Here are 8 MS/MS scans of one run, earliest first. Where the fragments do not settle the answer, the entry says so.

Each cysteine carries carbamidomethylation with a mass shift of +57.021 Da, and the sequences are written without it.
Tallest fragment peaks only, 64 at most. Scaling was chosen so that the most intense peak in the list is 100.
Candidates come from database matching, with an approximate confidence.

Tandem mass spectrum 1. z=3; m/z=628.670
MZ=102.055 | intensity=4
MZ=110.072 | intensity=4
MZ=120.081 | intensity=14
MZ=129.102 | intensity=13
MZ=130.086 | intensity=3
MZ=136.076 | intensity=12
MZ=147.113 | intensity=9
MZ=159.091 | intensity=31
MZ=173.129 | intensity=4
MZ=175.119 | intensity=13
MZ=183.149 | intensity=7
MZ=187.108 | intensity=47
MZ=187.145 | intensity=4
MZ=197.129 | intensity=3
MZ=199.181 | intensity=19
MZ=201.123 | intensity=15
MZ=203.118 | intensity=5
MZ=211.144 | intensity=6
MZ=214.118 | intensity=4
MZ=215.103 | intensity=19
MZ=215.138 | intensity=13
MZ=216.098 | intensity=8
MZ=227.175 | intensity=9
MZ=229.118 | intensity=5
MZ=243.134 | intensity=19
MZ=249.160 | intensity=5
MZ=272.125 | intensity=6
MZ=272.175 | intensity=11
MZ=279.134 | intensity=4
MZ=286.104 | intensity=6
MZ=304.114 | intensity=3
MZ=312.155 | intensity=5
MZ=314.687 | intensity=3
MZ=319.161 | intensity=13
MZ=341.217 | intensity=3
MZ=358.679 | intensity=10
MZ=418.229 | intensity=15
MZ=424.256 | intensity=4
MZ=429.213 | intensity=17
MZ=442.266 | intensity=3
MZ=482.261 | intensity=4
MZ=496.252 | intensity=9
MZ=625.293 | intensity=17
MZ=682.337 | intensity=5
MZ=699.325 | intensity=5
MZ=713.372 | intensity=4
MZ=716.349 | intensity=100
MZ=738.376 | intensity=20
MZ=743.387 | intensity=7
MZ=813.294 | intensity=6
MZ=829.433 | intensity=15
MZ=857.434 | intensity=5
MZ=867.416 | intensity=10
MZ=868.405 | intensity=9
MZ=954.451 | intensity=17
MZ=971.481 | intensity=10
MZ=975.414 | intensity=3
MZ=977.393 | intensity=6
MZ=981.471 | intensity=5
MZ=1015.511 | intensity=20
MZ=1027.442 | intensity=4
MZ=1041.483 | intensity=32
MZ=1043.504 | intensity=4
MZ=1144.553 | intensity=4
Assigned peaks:
y_1	147.113
y_3	319.161
y_4	418.229
y_6(2+)	314.687
y_7	743.387
y_8	857.434
y_9	971.481
b_2	227.175
b_3	341.217
b_4	442.266
y_1-H2O	129.102
y_1-NH3	130.086
y_9-NH3	954.451
b_4-H2O	424.256
a_2	199.181
Leading candidate: LINTVGDVVNNDPIVGDK selected as M+2 - almost certain
Modifications: none
Calculated monoisotopic mass: 1880.9844 Da
Share of listed intensity explained: 19%
Order not fixed by the main ion series: V5-V9, P13-I14, G16-D17

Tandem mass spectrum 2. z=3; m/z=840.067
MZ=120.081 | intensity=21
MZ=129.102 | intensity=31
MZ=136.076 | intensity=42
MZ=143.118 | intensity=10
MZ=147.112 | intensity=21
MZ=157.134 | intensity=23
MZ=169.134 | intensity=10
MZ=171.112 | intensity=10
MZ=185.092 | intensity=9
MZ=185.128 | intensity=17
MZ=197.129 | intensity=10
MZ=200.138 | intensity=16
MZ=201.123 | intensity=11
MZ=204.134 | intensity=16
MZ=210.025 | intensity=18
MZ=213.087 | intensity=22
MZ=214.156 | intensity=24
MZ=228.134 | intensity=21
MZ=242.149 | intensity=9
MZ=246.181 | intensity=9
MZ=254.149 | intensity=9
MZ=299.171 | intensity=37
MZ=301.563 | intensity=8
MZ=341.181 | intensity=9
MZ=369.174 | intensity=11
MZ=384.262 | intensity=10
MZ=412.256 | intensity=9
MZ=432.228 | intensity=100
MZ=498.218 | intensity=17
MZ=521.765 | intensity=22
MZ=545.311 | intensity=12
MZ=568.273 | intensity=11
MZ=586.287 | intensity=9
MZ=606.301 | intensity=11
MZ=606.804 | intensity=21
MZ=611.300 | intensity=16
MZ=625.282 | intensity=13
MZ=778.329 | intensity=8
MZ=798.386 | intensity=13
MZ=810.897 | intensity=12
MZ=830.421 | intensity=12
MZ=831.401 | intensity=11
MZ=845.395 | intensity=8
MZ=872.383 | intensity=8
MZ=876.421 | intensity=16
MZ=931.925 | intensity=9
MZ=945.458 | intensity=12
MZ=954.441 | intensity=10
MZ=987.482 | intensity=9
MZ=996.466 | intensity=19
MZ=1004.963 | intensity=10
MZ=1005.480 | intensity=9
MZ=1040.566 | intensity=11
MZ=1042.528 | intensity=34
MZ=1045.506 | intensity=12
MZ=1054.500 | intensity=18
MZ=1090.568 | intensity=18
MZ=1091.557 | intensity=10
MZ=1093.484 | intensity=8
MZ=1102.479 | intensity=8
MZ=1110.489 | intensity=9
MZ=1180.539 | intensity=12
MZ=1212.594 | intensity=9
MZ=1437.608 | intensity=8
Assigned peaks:
y_1	147.112
y_2	204.134
y_4	432.228
y_5	545.311
y_9	945.458
y_10	1042.528
y_10(2+)	521.765
b_2	171.112
b_3	228.134
b_6	586.287
y_1-H2O	129.102
b_6-H2O	568.273
b_12-NH3	1093.484
a_2	143.118
a_3	200.138
int IGQ	299.171
int PDGV	369.174
int PDGVE	498.218
int PDGVEI	611.300
Y immonium	136.076
Leading candidate: GIGQTEPDPAGSYTTPDGVEIPMGK selected as M+1 - highly likely
Modifications: none
Calculated monoisotopic mass: 2516.1741 Da
Share of listed intensity explained: 46%
Order not fixed by the main ion series: G1-I2, Q4-E6, P7-T15, D17-E20, P22-M23

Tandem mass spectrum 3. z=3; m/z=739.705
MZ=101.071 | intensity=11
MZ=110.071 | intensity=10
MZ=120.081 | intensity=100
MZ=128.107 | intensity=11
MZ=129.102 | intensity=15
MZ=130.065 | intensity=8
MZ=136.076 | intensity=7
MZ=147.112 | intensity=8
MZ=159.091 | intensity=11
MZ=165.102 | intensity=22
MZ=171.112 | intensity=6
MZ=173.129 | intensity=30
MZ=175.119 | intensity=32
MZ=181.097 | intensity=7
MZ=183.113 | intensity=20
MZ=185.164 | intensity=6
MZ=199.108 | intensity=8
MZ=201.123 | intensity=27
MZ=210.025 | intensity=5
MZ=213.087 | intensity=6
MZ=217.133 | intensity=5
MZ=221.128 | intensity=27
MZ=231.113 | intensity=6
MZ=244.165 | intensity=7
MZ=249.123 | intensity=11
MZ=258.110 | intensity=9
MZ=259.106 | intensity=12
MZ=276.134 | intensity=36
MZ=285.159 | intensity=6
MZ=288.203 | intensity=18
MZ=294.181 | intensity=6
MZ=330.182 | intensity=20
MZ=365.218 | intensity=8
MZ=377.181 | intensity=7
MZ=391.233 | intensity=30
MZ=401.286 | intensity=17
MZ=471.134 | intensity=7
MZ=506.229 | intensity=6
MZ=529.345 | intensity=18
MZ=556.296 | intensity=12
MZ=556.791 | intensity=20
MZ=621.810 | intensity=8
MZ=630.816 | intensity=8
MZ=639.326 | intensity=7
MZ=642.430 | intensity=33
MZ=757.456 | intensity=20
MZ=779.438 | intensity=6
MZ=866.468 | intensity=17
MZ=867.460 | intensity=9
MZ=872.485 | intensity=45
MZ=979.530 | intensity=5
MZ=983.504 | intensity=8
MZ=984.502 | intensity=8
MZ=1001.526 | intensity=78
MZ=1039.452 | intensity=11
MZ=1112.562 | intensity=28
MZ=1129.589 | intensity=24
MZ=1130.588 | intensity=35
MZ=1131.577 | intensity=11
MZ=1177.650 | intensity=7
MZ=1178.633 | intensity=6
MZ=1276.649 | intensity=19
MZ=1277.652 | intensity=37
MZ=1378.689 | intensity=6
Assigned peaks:
y_1	147.112
y_2	294.181
y_3	391.233
y_7	779.438
y_8	866.468
y_9	979.530
y_11	1177.650
b_4	259.106
b_11	1039.452
y_1-H2O	129.102
H immonium	110.071
F immonium	120.081
W immonium	159.091
Leading candidate: GGGSSEALHGWPTISSSTLPFK selected as M+1 - highly likely
Modifications: none
Calculated monoisotopic mass: 2215.0909 Da
Share of listed intensity explained: 22%
Order not fixed by the main ion series: G1-S4, S5-W11, P12-T13, S16-L19

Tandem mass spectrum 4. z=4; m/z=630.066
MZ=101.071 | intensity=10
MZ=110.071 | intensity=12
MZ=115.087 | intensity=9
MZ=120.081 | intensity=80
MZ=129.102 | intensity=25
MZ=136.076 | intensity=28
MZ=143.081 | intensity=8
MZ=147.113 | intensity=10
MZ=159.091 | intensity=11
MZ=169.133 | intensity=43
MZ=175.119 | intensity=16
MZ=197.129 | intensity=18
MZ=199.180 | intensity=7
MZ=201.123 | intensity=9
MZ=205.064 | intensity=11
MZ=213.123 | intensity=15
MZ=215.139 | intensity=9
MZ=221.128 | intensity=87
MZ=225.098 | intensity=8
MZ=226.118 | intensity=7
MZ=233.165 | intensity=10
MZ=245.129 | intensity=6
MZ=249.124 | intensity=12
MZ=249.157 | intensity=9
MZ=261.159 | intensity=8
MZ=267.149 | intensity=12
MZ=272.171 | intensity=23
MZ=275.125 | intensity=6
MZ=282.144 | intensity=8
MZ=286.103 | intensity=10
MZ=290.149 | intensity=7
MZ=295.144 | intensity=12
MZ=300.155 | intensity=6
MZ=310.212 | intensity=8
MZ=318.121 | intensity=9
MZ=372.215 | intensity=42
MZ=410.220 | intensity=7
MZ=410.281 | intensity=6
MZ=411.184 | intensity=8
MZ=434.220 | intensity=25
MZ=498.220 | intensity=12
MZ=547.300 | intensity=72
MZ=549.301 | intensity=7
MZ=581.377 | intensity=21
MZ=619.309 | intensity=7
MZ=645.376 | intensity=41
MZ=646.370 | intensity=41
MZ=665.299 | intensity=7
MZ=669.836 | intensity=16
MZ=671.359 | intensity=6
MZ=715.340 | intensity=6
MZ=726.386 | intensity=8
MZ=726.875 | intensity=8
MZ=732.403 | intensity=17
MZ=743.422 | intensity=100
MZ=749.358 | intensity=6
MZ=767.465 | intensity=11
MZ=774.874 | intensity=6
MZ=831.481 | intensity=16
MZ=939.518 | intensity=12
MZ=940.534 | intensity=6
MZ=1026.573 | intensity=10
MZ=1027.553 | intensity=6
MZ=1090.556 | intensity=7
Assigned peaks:
y_1	175.119
y_3	434.220
y_4	547.300
y_5	646.370
y_6	743.422
y_6(2+)	372.215
y_9	1026.573
b_2	249.124
y_2-NH3	318.121
a_2	221.128
int PV-CO	169.133
int PV	197.129
int M(+15.99)G	205.064
int HS	225.098
int HH	275.125
int PVL	310.212
H immonium	110.071
F immonium	120.081
Y immonium	136.076
Leading candidate: TFM(+15.99)GSVSDYVLHHSPVPVLVCR selected as M+1 - more likely than not; alternatively TFMGSVSDYVLHH(+15.99)SPVPVLVCR selected as M+1 - less likely; alternatively TFMGSVSDYVLH(+15.99)HSPVPVLVCR selected as M+1 - less likely
Same sequence; the site is what is uncertain.

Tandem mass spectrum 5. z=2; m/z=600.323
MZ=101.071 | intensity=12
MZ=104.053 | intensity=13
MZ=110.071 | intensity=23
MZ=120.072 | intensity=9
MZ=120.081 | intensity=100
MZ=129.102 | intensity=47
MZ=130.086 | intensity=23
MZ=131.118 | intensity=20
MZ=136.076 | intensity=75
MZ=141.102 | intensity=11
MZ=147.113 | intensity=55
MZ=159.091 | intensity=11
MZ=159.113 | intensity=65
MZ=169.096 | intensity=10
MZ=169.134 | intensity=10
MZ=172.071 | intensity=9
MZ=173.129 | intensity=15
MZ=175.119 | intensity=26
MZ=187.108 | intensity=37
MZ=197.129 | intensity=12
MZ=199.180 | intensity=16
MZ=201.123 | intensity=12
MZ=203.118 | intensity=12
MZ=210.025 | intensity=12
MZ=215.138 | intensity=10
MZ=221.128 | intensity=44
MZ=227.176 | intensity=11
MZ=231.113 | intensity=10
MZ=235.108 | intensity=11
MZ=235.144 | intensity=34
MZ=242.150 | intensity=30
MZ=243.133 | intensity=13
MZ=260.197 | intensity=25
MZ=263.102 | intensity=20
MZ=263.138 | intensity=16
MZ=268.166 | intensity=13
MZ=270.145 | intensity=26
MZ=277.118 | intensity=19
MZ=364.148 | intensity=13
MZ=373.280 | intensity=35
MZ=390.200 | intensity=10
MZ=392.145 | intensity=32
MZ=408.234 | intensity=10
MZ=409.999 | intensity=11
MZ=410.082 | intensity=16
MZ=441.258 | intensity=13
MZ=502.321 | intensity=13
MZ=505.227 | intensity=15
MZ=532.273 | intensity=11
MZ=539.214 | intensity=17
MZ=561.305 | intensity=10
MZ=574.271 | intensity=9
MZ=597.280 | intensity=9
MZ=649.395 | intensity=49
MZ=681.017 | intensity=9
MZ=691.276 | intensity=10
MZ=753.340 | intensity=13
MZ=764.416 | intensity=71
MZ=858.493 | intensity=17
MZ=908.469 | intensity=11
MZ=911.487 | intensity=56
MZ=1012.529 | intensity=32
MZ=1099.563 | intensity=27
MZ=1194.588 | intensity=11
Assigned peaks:
y_1	147.113
y_2	260.197
y_3	373.280
y_4	502.321
y_5	649.395
y_6	764.416
y_7	911.487
y_8	1012.529
y_9	1099.563
b_2	187.108
y_1-H2O	129.102
y_1-NH3	130.086
b_2-H2O	169.096
b_3-H2O	270.145
a_2	159.113
int LL-CO	199.180
int EL-CO	215.138
int LL	227.176
int FD-CO	235.108
int EL	243.133
int FD	263.102
int FE	277.118
int TFD	364.148
int FEL	390.200
int DFE	392.145
int DFEL	505.227
int FDFE	539.214
F immonium	120.081
Leading candidate: VSTFDFELLK selected as M+1 - almost certain
Modifications: none
Calculated monoisotopic mass: 1197.6281 Da
Share of listed intensity explained: 59%
Order not fixed by the main ion series: none

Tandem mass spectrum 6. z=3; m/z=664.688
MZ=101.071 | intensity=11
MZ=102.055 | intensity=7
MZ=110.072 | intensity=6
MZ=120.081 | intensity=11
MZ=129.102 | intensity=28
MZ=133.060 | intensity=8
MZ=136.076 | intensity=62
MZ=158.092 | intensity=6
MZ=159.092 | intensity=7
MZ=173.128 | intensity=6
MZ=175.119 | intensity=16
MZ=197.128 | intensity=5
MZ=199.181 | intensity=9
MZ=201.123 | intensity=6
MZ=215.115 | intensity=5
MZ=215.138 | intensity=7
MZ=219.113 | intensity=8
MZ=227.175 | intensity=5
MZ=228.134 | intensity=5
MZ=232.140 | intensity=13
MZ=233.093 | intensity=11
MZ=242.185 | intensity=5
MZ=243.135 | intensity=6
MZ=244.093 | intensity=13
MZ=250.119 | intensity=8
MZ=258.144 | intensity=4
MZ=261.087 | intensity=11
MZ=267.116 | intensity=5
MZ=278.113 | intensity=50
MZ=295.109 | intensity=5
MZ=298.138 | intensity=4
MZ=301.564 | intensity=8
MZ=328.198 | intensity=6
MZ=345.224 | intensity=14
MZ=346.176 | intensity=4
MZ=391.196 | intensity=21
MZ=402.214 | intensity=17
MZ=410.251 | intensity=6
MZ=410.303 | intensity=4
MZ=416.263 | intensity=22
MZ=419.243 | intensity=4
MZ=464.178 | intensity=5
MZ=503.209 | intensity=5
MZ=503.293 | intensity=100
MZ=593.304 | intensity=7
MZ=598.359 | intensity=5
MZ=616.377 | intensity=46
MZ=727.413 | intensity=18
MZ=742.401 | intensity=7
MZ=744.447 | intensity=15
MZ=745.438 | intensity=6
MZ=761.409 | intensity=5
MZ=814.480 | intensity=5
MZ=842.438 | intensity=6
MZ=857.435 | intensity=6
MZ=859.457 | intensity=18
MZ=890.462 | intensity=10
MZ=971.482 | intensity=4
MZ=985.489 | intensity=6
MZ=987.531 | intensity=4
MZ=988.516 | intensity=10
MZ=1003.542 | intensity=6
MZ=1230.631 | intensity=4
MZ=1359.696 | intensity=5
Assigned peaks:
y_1	175.119
y_2	232.140
y_3	345.224
y_4	416.263
y_5	503.293
y_6	616.377
y_8	859.457
y_9	988.516
y_11	1230.631
b_2	278.113
b_3	391.196
b_6	761.409
b_7	890.462
b_8	1003.542
y_1-NH3	158.092
y_2-NH3	215.115
y_3-NH3	328.198
y_6-H2O	598.359
y_7-NH3	727.413
y_8-NH3	842.438
y_9-NH3	971.482
b_2-NH3	261.087
a_2	250.119
int IS-CO	173.128
int IL-CO	199.181
int IS	201.123
int EL-CO	215.138
int IL	227.175
int NI	228.134
int LK	242.185
int EL	243.135
int DQ	244.093
int KE	258.144
Q immonium	101.071
E immonium	102.055
Y immonium	136.076
Leading candidate: YNILKEELEDQISALGR selected as M+1 - almost certain
Modifications: none
Calculated monoisotopic mass: 1990.0371 Da
Share of listed intensity explained: 72%
Order not fixed by the main ion series: Y1-N2, L4-E6, D10-Q11

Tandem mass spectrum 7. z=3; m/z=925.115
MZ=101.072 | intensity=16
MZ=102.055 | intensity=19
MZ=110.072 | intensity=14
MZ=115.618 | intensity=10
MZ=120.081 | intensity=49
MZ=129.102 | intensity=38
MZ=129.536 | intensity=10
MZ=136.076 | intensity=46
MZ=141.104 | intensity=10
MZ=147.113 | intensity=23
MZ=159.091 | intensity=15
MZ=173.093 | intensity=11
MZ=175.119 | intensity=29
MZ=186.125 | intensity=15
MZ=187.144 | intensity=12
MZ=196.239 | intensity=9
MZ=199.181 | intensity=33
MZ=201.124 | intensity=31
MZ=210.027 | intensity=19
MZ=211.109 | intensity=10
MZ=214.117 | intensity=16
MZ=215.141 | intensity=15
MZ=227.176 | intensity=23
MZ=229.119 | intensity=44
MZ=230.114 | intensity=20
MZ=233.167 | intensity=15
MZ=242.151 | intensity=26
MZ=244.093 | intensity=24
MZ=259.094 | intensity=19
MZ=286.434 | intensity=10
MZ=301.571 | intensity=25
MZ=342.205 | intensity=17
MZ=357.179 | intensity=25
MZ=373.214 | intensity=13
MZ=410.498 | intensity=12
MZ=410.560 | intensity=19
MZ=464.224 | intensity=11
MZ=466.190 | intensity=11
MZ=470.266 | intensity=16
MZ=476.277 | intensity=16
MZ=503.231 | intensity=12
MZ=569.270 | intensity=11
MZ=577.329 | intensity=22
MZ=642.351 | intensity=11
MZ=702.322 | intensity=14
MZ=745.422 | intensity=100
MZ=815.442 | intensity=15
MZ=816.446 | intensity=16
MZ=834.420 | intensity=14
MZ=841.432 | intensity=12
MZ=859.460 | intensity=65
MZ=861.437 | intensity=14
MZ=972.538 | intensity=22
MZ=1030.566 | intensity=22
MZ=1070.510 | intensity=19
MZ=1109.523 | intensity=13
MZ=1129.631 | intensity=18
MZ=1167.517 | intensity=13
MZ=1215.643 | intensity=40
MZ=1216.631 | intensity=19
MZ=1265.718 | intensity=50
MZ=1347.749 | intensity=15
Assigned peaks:
y_1	175.119
y_4	476.277
y_5	577.329
y_7	745.422
y_7(2+)	373.214
y_8	859.460
y_9	972.538
y_11	1215.643
b_2	229.119
b_10	1070.510
y_3-H2O(2+)	186.125
b_2-H2O	211.109
a_1	102.055
a_2	201.124
int LEV	342.205
int DQL	357.179
Q immonium	101.072
Leading candidate: EVAEENGLEVMDQLNELNPATSTLR selected as M+1 - more likely than not; alternatively EVAEEN(+0.98)GLEVMDQLNELNPATSTLR - less likely
Deamidation and a 13C precursor both add about 1 Da.

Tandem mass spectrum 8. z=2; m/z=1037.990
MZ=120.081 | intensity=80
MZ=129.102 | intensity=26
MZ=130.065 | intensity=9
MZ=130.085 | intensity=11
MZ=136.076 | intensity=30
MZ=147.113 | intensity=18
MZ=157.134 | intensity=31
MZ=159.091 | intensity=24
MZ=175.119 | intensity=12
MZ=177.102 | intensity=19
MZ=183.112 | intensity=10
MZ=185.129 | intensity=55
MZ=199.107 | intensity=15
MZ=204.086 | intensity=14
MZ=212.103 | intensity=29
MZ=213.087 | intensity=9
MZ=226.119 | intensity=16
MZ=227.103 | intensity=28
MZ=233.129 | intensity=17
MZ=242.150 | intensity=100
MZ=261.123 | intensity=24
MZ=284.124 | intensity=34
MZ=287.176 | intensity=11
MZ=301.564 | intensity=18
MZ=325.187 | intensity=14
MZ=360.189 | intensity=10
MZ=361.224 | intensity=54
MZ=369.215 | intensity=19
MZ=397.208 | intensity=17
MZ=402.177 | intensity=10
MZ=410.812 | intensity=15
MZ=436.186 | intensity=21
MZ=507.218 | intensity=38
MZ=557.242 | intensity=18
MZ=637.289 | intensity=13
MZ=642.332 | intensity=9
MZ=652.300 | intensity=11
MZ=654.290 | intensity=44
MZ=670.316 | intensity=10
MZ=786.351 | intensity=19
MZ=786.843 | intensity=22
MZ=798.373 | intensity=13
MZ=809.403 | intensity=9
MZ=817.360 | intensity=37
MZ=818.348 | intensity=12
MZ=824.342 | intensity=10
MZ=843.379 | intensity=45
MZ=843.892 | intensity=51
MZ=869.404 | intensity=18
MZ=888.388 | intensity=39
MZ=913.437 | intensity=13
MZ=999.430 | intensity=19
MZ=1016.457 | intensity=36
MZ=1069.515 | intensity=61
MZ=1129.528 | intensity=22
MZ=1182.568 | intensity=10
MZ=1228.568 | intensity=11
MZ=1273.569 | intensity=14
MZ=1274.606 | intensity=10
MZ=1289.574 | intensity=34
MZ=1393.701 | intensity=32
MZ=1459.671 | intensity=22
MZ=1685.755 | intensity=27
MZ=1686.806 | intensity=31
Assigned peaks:
y_1	147.113
y_3	436.186
y_4	507.218
y_5	654.290
y_6	817.360
y_7	888.388
y_8	1016.457
y_9	1129.528
y_10	1289.574
y_12	1459.671
y_14	1685.755
y_14(2+)	843.379
b_2	185.129
b_3	242.150
y_1-H2O	129.102
y_1-NH3	130.085
y_8-NH3	999.430
y_13-NH3(2+)	786.351
a_2	157.134
int PE-CO	199.107
int PE	227.103
int PEG	284.124
int PEGL	397.208
int CIQ	402.177
int PEGLC	557.242
F immonium	120.081
Y immonium	136.076
Leading candidate: ALGFPEGLCIQAYFACEK selected as M+1 - almost certain
Modifications: only the fixed ones
Calculated monoisotopic mass: 2072.9700 Da
Share of listed intensity explained: 56%
Order not fixed by the main ion series: A1-L2, P5-E6, G7-L8, C16-E17

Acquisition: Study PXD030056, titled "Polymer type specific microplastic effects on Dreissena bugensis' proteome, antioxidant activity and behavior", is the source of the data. Taxonomy: Dreissena rostriformis bugensis. Recorded for this sample: material: digestive gland. Peptides were generated by digestion with trypsin. MS used: Q Exactive HF-X.